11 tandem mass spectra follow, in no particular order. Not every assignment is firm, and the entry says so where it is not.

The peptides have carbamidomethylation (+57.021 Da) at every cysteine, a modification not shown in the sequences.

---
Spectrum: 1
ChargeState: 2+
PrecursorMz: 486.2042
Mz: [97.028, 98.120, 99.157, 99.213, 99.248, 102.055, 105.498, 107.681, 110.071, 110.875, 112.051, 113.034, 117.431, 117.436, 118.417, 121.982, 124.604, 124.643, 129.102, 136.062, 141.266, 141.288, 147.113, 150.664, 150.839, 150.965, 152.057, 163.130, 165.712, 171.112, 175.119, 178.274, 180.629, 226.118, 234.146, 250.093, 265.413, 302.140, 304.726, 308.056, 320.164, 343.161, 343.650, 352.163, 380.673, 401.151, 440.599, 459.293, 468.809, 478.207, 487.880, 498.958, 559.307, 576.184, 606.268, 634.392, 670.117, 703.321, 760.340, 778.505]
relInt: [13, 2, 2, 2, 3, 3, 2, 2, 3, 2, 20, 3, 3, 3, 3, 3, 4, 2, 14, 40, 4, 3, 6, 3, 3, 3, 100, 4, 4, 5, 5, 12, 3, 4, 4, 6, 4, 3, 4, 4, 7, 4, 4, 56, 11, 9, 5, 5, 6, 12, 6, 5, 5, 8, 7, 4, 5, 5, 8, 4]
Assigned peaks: 171.112 -> b2; 175.119 -> y1; 352.163 -> y6-98(2+); 380.673 -> y7-98(2+); 401.151 -> y6(2+); 478.207 -> y4-98; 576.184 -> y4; 606.268 -> y5-98; 703.321 -> y6-98; 760.340 -> y7-98
Top candidate: LGPQS(ph)M(ox)SR
Certainty: 55%
Competing matches: LGPQSM(ox)S(ph)R, probability 40%

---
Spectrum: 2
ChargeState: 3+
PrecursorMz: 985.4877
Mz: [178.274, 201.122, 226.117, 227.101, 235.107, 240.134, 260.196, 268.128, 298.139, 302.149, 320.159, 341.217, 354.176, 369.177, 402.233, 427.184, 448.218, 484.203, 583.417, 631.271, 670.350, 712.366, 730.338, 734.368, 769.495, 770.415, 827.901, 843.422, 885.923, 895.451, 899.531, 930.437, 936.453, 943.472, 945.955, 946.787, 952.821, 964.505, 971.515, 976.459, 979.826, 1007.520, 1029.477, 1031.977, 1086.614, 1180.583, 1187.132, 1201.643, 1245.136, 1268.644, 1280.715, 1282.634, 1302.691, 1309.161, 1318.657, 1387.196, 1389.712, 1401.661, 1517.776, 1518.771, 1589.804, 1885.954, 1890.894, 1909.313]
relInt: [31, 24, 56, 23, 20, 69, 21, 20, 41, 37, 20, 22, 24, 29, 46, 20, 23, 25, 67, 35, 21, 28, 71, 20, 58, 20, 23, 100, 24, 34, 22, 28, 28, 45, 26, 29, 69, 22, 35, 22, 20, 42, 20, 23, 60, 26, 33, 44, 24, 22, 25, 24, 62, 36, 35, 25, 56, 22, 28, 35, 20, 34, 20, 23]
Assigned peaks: 227.101 -> internal PE; 240.134 -> b2-98; 260.196 -> y2; 298.139 -> internal PEA; 369.177 -> b3-98; 484.203 -> b4-98; 583.417 -> y5; 631.271 -> b5-98; 670.350 -> b12-98(2+); 730.338 -> b6-98; 734.368 -> b14-98(2+); 769.495 -> y6; 843.422 -> b7-98; 885.923 -> b17-98(2+); 936.453 -> b18-98(2+); 943.472 -> y18(2+); 952.821 -> precursor-98(3+); 971.515 -> b8-98; 1007.520 -> y19(2+); 1086.614 -> y9; 1187.132 -> y22(2+); 1201.643 -> y10; 1268.644 -> b11-98; 1302.691 -> y11; 1309.161 -> y24(2+); 1389.712 -> y12; 1517.776 -> y14; 1518.771 -> y14 isotope; 1885.954 -> y18
Top candidate: (ac)-S(ph)KEDFVIKPEAAGASTDTSEWPLLLK
Certainty: 99%
Modified residues: acetylation on the N-terminus and phosphorylation on S1

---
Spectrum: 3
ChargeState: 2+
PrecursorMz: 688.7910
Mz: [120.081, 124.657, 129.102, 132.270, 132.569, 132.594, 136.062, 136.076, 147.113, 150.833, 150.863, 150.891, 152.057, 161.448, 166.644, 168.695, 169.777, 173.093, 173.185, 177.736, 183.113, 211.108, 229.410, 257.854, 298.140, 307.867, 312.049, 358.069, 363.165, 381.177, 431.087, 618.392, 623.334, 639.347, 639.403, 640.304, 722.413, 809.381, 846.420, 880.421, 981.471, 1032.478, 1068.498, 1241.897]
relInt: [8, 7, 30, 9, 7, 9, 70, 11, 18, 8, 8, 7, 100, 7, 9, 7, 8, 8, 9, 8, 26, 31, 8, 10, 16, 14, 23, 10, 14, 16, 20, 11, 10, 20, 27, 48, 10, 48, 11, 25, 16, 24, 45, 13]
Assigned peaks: none
Top candidate: no confident match

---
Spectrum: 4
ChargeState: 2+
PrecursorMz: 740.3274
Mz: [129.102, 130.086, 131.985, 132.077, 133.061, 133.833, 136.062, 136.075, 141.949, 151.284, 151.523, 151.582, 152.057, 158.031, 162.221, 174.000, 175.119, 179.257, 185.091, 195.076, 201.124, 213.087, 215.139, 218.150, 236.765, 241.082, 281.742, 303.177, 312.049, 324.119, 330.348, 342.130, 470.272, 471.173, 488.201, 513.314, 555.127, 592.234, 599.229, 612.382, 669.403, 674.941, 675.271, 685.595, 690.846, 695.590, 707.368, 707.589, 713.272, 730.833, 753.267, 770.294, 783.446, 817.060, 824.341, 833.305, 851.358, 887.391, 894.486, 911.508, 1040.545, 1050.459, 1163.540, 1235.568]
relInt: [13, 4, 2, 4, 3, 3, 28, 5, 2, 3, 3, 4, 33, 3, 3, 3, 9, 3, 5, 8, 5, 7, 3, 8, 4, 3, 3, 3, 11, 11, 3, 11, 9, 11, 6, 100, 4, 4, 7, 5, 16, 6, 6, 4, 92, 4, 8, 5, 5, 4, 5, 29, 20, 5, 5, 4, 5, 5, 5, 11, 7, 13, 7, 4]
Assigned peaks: 175.119 -> y1; 213.087 -> b2-98; 303.177 -> y2; 342.130 -> b3-98; 471.173 -> b4-98; 488.201 -> internal TEEQ; 513.314 -> y4; 599.229 -> b5-98; 612.382 -> y5; 669.403 -> y6; 713.272 -> b6-98; 770.294 -> b7-98; 783.446 -> y7; 894.486 -> y8-17; 911.508 -> y8; 1040.545 -> y9
Top candidate: (ac)-S(ph)TEEQNGVPLQR
Certainty: 70%
Competing matches: (ac)-ST(ph)EEQNGVPLQR, probability 25%

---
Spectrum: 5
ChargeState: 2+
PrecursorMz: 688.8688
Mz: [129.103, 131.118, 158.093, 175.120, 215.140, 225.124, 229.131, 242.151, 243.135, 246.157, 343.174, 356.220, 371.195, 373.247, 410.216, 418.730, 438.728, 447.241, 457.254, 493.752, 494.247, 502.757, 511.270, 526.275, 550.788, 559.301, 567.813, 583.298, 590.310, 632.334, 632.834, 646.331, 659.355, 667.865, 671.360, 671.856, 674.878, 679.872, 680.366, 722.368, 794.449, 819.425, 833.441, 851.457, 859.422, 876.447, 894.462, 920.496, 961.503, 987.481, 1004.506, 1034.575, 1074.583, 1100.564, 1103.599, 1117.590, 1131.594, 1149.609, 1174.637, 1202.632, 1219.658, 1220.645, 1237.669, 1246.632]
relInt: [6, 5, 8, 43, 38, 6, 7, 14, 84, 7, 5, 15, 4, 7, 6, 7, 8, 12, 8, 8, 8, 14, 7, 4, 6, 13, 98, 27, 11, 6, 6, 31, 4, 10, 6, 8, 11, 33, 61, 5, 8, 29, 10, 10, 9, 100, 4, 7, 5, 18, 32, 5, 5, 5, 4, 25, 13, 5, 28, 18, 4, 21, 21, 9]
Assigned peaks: none
Top candidate: unidentified

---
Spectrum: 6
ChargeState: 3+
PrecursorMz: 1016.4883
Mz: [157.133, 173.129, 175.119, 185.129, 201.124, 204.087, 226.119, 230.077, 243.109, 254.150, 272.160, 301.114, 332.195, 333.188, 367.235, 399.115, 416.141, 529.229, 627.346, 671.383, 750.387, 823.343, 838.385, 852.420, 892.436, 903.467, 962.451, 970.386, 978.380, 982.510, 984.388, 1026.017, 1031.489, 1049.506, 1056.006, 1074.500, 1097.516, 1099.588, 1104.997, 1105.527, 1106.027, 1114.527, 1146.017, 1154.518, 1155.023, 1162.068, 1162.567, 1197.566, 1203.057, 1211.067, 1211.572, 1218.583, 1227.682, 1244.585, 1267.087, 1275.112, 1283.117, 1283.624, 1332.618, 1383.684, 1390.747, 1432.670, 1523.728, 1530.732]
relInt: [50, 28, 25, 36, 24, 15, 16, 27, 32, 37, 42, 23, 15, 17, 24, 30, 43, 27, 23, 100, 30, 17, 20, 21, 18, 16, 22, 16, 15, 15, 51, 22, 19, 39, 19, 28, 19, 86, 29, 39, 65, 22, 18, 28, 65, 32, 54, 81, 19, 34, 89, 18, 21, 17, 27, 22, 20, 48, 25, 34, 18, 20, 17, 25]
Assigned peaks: 157.133 -> a2; 173.129 -> internal IS-28; 175.119 -> y1; 185.129 -> b2; 201.124 -> internal IS; 226.119 -> internal PQ; 243.109 -> internal NQ; 254.150 -> b3-18; 272.160 -> b3; 333.188 -> y3; 367.235 -> b4-18; 627.346 -> b6; 671.383 -> y6; 838.385 -> y7; 903.467 -> y8-98; 1074.500 -> y18(2+); 1099.588 -> y10-98; 1154.518 -> y19(2+); 1155.023 -> y19(2+) isotope; 1162.068 -> y20-98(2+); 1162.567 -> y20-98(2+) isotope; 1197.566 -> y10; 1211.067 -> y20(2+); 1211.572 -> y20(2+) isotope; 1227.682 -> y11-98; 1283.117 -> y22-98(2+); 1283.624 -> y22-98(2+) isotope; 1390.747 -> y12-98
Top candidate: AISLNQLCSDELSQYKPVYS(ph)PQLSAR
Certainty: 99%
Modified residues: phosphorylation on S20

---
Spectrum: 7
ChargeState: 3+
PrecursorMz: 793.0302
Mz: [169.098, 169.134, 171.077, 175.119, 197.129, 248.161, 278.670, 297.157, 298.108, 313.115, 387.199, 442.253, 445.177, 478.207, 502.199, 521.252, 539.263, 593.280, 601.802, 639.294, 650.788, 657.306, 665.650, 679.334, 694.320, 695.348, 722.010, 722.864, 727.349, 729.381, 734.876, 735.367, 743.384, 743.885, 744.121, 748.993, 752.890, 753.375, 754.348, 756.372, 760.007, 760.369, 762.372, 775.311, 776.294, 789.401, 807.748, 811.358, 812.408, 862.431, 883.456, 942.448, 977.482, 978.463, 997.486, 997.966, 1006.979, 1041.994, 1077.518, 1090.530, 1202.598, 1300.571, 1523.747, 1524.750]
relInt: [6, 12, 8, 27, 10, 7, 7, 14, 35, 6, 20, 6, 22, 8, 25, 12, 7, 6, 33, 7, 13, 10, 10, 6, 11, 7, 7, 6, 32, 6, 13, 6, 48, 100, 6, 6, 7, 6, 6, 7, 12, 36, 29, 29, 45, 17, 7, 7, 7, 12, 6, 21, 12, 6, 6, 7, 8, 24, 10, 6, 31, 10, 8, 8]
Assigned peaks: 169.098 -> internal PA; 169.134 -> a2; 175.119 -> y1; 197.129 -> b2; 297.157 -> internal PAQ; 387.199 -> y3; 539.263 -> b10(2+); 593.280 -> y5-98; 601.802 -> y11-98(2+); 639.294 -> b6-18; 650.788 -> y11(2+); 657.306 -> b6; 756.372 -> b7; 760.007 -> y20(3+); 760.369 -> precursor-98(3+); 762.372 -> y14-98(2+); 789.401 -> y7-98; 811.358 -> y14(2+); 862.431 -> y16-98(2+); 942.448 -> y17-98(2+); 977.482 -> y9-98; 1041.994 -> y19-98(2+); 1077.518 -> b10; 1090.530 -> y20-98(2+); 1202.598 -> y11-98; 1300.571 -> y11; 1523.747 -> y14-98; 1524.750 -> y14-98 isotope
Top candidate: VPAQCTVPSHPQSTPVHS(ph)PDR
Certainty: 98%
Modified residues: phosphorylation on S18

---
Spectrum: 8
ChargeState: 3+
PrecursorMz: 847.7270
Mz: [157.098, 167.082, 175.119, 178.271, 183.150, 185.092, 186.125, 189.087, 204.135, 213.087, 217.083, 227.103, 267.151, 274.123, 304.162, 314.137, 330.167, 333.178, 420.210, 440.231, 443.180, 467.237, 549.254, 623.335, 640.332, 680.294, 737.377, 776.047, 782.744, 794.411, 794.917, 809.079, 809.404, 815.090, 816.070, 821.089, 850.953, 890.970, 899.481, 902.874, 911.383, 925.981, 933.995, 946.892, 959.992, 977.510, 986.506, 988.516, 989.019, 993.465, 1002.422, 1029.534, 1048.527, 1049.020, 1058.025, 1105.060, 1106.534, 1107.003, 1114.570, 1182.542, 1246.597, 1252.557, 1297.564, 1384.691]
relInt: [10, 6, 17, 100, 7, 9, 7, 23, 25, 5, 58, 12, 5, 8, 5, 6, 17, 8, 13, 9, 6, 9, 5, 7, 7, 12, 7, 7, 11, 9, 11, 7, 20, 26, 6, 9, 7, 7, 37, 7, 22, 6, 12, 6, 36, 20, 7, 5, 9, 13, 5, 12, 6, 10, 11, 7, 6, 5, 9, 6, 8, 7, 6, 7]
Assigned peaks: 186.125 -> y2-18; 189.087 -> a2; 204.135 -> y2; 217.083 -> b2; 330.167 -> b3; 333.178 -> y3; 420.210 -> y4; 549.254 -> y5; 680.294 -> y6; 794.411 -> y14(2+); 794.917 -> y14(2+) isotope; 850.953 -> y15(2+); 890.970 -> y16-17(2+); 899.481 -> y16(2+); 933.995 -> y17-98(2+); 977.510 -> y18-98(2+); 1246.597 -> y11; 1384.691 -> y12-18
Top candidate: SELCSS(ph)PLGKRPLNELMESEGK
Certainty: 98%
Modified residues: phosphorylation on S6

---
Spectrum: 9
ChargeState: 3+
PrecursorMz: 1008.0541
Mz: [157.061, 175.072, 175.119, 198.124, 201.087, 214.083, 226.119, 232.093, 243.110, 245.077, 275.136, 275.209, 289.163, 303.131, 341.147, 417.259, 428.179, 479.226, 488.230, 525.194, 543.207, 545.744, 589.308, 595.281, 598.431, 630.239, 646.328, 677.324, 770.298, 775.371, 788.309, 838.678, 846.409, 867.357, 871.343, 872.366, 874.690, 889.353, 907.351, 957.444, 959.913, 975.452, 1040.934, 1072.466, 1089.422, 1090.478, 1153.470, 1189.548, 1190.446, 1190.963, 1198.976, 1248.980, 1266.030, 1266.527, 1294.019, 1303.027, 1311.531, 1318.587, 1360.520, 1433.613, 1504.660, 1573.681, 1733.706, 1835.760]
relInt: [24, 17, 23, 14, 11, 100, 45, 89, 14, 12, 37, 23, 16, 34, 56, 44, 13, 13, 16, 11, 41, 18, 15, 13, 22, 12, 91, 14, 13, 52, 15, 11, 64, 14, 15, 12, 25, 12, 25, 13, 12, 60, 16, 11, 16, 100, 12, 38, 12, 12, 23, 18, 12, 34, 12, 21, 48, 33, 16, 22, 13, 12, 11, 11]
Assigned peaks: 157.061 -> b2-18; 175.072 -> b2; 175.119 -> y1; 198.124 -> internal PQ-28; 201.087 -> internal EA; 214.083 -> b3-18; 226.119 -> internal PQ; 232.093 -> b3; 245.077 -> internal DE; 275.136 -> a4; 289.163 -> y2; 303.131 -> b4; 341.147 -> internal PQD; 417.259 -> y3; 428.179 -> internal PQDS; 479.226 -> y9-18(2+); 488.230 -> y9(2+); 543.207 -> internal PQDSD; 545.744 -> y10(2+); 589.308 -> y5; 595.281 -> y11(2+); 630.239 -> internal PQDSDS; 646.328 -> y6; 775.371 -> y7; 846.409 -> y8; 867.357 -> y16-98(2+); 957.444 -> y9-18; 975.452 -> y9; 1072.466 -> y10-18; 1089.422 -> y20(2+); 1090.478 -> y10; 1189.548 -> y11; 1190.446 -> y22(2+); 1190.963 -> y22(2+) isotope; 1198.976 -> y23-98(2+); 1311.531 -> y25-98(2+); 1318.587 -> y12; 1360.520 -> y25(2+); 1433.613 -> y13; 1504.660 -> y14; 1573.681 -> y15-98; 1733.706 -> y16-98
Top candidate: SSGAPQDSDSSATCS(ph)ADEVDEAEGGDKNR
Certainty: 90%
Modified residues: phosphorylation on S15

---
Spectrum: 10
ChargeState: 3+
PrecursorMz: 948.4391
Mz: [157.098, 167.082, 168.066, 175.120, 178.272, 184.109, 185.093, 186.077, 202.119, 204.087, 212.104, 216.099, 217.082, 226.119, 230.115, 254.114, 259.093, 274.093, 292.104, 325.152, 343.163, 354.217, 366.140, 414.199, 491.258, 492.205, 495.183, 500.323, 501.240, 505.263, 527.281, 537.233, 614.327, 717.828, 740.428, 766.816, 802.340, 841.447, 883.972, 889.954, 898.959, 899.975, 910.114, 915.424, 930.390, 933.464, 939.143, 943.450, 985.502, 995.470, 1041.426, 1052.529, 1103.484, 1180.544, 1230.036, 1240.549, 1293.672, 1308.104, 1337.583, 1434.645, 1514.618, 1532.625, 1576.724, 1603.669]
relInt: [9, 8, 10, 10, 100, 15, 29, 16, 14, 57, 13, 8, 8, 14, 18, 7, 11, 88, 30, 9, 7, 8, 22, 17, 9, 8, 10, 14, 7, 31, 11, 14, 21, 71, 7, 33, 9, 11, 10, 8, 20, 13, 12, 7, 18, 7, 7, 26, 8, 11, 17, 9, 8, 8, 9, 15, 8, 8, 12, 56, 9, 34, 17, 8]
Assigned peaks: none
Top candidate: no peptide assigned

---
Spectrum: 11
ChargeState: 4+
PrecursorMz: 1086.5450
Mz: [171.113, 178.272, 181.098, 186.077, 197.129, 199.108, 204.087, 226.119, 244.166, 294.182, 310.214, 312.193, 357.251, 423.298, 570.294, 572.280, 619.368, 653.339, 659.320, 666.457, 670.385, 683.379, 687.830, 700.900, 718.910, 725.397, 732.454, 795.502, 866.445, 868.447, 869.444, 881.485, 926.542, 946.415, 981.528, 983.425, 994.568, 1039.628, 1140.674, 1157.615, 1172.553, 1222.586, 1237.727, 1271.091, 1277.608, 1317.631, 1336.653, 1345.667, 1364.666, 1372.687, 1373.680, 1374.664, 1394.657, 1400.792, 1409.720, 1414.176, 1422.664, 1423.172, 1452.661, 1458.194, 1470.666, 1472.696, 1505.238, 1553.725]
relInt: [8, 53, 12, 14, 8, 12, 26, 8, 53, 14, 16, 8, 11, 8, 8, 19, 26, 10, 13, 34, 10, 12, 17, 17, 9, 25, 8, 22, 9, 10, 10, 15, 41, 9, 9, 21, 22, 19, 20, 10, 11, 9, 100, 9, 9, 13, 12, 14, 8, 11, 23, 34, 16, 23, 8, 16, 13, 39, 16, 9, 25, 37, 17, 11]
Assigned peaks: none
Top candidate: no reliable match

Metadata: The study covers Saccharomyces cerevisiae and Homo sapiens. The instrument was Orbitrap Fusion Lumos.